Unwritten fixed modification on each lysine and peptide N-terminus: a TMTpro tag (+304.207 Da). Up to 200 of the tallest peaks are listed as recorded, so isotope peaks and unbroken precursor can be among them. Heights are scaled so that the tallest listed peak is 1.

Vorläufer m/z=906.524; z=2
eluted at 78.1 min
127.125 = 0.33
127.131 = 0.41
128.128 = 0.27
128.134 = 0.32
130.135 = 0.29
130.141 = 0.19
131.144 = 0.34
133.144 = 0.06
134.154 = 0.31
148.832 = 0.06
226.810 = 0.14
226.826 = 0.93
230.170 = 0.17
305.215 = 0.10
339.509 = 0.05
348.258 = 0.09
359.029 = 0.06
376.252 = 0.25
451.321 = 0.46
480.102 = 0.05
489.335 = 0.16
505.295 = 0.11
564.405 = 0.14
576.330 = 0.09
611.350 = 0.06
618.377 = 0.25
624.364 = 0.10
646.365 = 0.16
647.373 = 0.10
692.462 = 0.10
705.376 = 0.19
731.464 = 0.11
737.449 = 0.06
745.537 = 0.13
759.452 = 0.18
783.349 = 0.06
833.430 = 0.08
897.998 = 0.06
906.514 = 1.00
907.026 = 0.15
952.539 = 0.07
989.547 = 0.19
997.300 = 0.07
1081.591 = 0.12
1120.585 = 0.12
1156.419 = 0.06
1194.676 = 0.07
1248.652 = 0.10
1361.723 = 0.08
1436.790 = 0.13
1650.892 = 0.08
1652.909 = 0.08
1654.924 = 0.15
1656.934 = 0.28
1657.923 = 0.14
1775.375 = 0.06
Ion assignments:
127.125,reporter ion
127.131,reporter ion
128.128,reporter ion
128.134,reporter ion
130.135,reporter ion
130.141,reporter ion
131.144,reporter ion
133.144,reporter ion
134.154,reporter ion
305.215,intact tag
348.258,a1
376.252,b1
451.321,y1
489.335,b2
564.405,y2
618.377,b3
692.462,y3
731.464,b4
897.998,parent-NH3(2+)
952.539,y5
989.547,b6
1081.591,y6
1120.585,b7
1194.676,y7
1248.652,b8
1361.723,b9
1436.790,y9
Putative peptide: ALEIEEMQLK - firm, 99%
Modifications: only the fixed ones; Share of listed intensity explained: 52%; Order not fixed by the main ion series: none

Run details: enzyme=trypsin. The experiment used Orbitrap Fusion Lumos as its mass spectrometer.